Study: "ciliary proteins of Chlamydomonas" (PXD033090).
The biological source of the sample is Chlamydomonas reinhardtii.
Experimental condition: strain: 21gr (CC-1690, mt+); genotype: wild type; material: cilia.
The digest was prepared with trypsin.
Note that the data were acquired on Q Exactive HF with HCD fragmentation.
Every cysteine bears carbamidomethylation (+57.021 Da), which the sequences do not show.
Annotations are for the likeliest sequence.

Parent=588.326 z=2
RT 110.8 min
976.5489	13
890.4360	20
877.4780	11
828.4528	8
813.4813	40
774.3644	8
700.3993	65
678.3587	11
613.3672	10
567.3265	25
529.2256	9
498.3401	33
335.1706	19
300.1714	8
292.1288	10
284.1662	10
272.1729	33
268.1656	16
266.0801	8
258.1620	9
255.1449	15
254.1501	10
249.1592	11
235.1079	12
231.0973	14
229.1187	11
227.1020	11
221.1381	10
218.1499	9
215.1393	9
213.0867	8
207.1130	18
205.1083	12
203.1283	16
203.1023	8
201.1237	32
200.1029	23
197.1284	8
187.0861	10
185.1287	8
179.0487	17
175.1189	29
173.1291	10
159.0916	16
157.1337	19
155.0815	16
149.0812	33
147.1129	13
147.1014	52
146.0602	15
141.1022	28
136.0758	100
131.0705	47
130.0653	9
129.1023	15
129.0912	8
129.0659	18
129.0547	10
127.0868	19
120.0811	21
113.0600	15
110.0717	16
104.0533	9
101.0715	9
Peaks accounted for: y1 at 175.1189; y2 at 272.1729; y4 at 498.3401; y5 at 613.3672; y6 at 700.3993; y7 at 813.4813; y8 at 976.5489; b2 at 129.0659; b3 at 200.1029; y2-NH3 at 255.1449; a2 at 101.0715; internal GAY at 292.1288; Imm-Y at 136.0758
Proposed peptide: AGAYLSDLLPR
Certainty: confident, 99%
Molecular formula: C53H86N14O16
Protein: Uncharacterized protein (CHLRE_04g212550v5, A0A2K3DTY8)
Position in protein: 577-587
Organism: Chlamydomonas reinhardtii
Measured neutral mass: 1174.637 Da